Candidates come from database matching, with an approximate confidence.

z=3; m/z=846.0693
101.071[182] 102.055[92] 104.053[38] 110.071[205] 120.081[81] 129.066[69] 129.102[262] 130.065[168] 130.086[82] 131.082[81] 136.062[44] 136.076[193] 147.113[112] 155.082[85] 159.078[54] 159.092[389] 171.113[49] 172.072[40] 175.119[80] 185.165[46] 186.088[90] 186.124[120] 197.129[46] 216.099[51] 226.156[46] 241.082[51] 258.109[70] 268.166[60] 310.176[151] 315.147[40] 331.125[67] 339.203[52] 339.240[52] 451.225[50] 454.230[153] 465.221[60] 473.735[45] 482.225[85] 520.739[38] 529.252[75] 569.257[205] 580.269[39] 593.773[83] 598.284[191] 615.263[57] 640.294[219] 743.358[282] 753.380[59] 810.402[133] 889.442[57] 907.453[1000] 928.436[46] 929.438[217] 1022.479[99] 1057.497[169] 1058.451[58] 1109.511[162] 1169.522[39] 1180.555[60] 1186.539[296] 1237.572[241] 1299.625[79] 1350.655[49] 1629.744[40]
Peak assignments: 147.113 = y1 +K, 310.176 = y2 +Y, 482.225 = y4 +GD, 569.257 = y5 +S, 640.294 = y6 +A, 753.380 = y7 +L, 810.402 = y8 +G, 907.453 = y9 +P, 454.230 = y9^2+, 1022.479 = y10 +D, 1109.511 = y11 +S, 1180.555 = y12 +A, 1237.572 = y13 +G, 1350.655 = y14 +L, 226.156 = b2 +KP, 339.240 = b3 +L, 743.358 = b7, 929.438 = b8 +W, 465.221 = b8^2+, 1057.497 = b9 +Q, 529.252 = b9^2+, 1186.539 = b10 +E, 593.773 = b10^2+, 1299.625 = b11 +L, 1629.744 = b15, 129.102 = y1-H2O, 130.086 = y1-NH3, 889.442 = y9-H2O, 520.739 = b9-NH3^2+, 1169.522 = b10-NH3, 129.066 = int GA, 131.082 = int AS-CO, 155.082 = int PG, 159.078 = int AS, 171.113 = int LG, 216.099 = int GAS, 258.109 = int QE, 268.166 = int PGL, 315.147 = int WQ, 331.125 = int GASD, 339.203 = int PGLA, 615.263 = int PLSDSD, 101.071 = Imm-Q, 102.055 = Imm-E, 136.076 = Imm-Y, 159.092 = Imm-W
Peptide: KPLSDSDWQELGASDPGLASGDYK (prob. 99%)
Molecular formula: C110H166N28O41
Matched intensity: 81%
Measured neutral mass: 2535.186 Da

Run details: Enzymatic digestion was performed using trypsin. The peptide ions were fragmented by HCD.